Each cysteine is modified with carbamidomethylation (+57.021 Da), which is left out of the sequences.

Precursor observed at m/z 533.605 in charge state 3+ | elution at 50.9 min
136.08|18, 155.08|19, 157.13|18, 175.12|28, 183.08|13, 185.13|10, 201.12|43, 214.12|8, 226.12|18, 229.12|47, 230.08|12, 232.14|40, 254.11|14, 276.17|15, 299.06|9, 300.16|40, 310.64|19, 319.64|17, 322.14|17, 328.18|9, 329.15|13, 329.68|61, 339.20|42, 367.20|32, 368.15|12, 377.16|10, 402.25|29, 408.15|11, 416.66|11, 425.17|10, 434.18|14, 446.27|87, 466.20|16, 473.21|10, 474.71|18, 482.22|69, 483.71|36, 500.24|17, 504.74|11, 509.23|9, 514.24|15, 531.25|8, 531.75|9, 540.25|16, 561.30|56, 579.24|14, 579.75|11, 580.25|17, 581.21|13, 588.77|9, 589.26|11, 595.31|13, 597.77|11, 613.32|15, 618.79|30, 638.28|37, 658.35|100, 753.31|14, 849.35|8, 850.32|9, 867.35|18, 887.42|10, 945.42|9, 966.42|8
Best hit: EAALDIVNDPN(+0.98)GITR
How sure: 0.99
Lower-ranked matches: -
Formula: C67H111N19O26; Calculated mass: 1597.7948 Da; Matched intensity: 42%; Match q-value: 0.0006; From protein: C-phycocyanin beta subunit (cpcB, Q54714); Protein positions: 136-150; Taxon: Synechocystis sp.; Observed mass: 1597.793 Da; Order not shown by the fragments: E1-D5, N8-D9, G12-I13
Annotated peaks: y1 at 175.12, b2-H2O at 183.08, b3-H2O at 254.11, y2 at 276.17, internal-ALD at 300.16, internal-DIV at 328.18, internal-VND at 329.15, y6(2+) at 329.68, b4-H2O at 367.20, y4 at 446.27, b5-H2O at 482.22, b5 at 500.24, y5 at 561.30, b6-H2O at 595.31, b6 at 613.32, y6 at 658.35, y8 at 887.42

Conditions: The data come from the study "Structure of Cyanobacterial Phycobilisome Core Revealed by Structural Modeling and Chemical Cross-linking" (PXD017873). Taxonomy: Synechocystis sp. PCC 6803 substr. GT-S. The study aims to model the structure of the cyanobacterial phycobilisome core and its coupling to the photosystems. Isolated phycobilisome core preparations were cross-linked with an isotope-coded cross-linker, and the cross-links were identified by mass spectrometry. The cross-link restraints were combined with homology modeling. Conditions of this sample: treatment: BS3 chemical cross-linking. Digestion: trypsin. Spectra from Q Exactive HF.